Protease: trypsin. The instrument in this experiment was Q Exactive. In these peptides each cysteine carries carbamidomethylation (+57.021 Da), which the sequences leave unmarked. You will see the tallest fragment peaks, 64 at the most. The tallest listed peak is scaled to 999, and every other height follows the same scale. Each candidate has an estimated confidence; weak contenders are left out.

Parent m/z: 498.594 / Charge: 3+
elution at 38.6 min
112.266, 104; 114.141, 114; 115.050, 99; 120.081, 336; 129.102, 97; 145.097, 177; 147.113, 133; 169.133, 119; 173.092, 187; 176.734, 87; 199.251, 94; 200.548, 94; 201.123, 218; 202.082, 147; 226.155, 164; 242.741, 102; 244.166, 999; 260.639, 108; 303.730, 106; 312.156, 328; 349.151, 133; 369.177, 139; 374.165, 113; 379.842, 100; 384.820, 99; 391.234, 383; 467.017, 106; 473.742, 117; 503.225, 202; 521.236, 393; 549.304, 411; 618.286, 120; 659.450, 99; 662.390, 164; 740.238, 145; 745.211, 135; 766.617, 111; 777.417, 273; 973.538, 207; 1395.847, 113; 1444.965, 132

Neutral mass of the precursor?
First m/z − 1.00728, then × 3: 1492.760 Da.

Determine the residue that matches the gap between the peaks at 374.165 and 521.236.
They sit 147.071 apart, and that matches phenylalanine (F) (residue mass 147.068).

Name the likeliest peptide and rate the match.
  ATSNFPVDLSAFPK (confidence 0.99)

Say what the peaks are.
244.166 (y2); 549.304 (y5); 521.236 (b5); 391.234 (y3); 120.081 (imm. F); 312.156 (int. PVD); 777.417 (y7); 201.123 (int. LS); 973.538 (y9); 503.225 (b5-18); 173.092 (b2); 145.097 (a2); 662.390 (y6); 226.155 (y2-18); 202.082 (int. SN); 147.113 (y1); 349.151 (int. SNF); 618.286 (b6); 374.165 (b4); 129.102 (y1-18)

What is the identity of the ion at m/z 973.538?
The signal at m/z 973.538 is annotated y9: the last 9 residues (PVDLSAFPK), charge 1+.

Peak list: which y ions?
y1, y2, y3, y5, y6, y7 and y9.